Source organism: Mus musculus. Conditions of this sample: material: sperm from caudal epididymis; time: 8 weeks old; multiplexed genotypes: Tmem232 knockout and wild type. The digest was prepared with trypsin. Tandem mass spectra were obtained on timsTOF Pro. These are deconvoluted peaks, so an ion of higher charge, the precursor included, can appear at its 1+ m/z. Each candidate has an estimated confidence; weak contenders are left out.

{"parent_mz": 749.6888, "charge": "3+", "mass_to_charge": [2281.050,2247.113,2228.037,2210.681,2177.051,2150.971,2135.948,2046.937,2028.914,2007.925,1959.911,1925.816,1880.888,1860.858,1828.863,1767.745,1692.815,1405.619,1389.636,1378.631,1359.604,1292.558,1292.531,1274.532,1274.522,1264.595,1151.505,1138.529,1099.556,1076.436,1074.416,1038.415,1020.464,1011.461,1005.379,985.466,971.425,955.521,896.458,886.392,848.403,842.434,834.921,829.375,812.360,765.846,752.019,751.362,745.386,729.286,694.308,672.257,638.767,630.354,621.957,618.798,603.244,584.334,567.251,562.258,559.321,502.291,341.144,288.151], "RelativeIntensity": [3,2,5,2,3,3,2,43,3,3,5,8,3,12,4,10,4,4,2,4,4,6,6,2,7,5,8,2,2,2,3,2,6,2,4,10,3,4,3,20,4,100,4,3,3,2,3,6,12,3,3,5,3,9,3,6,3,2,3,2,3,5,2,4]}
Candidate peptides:
1. SLSMC[Carbamidomethyl]GHVGFESLPDQLVDR, 90%
PTMs: carbamidomethylation on C5
Formula: C95H151N27O32S2
Calculated monoisotopic mass: 2246.0460 Da
Mass error: -0.6 ppm
Bond coverage: 9 of 19
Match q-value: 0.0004
Source protein: Septin-10 (Septin10, Q8C650)
Residues: 13-32
Taxon: Mus musculus
Peak annotations: 288.15 = b3, 341.14 = int. PDQ, 502.29 = y4, 630.35 = y5, 694.31 = b13-H2O++, 745.39 = y6, 834.92 = y15++, 842.43 = y7, 955.52 = y8, 1274.53 = b12-H2O, 1292.53 = b12, 1405.62 = b13, 1828.86 = y16, 1959.91 = y17, 2028.91 = y18-H2O, 2046.94 = y18